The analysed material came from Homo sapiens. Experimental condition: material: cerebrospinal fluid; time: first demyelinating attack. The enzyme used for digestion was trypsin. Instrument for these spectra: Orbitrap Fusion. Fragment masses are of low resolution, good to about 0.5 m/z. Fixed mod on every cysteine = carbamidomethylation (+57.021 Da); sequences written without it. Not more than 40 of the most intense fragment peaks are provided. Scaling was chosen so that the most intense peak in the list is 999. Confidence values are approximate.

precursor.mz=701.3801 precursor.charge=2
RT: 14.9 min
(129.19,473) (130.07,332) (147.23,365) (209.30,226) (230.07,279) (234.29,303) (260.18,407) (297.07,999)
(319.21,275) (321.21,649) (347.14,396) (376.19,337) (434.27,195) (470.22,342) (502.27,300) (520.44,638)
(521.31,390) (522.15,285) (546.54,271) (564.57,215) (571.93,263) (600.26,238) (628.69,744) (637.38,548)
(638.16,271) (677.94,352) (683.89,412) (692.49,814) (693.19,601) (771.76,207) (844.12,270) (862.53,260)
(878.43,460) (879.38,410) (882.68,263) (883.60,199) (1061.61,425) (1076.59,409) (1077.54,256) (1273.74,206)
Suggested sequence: KPDQ[Deamidated]HFKPYLK (confident)
Modifications: deamidation on Q4
Matched intensity: 33%
Order not fixed by the main ion series: P2-D3, H5-K7, P8-Y9
Peak annotations: 129.19 y(1)-H2O, 147.23 y(1), 209.30 b(2)-NH3, 260.18 y(2), 470.22 b(4), 502.27 y(4)-H2O, 520.44 y(4), 571.93 b(9)++, 637.38 y(10)++, 692.49 prec-H2O++, 1061.61 y(8), 1273.74 y(10)